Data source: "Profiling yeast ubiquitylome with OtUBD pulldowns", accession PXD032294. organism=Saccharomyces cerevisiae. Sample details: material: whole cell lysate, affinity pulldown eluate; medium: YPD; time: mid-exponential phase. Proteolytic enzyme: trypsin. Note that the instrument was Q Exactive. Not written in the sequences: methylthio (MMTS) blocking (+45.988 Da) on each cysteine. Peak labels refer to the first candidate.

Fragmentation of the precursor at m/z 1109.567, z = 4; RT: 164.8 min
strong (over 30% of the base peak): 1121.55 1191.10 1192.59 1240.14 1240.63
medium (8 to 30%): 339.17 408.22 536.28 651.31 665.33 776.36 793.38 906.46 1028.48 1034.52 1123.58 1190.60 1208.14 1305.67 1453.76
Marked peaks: none
Possible peptides: unidentified
Measured neutral mass: 4434.239 Da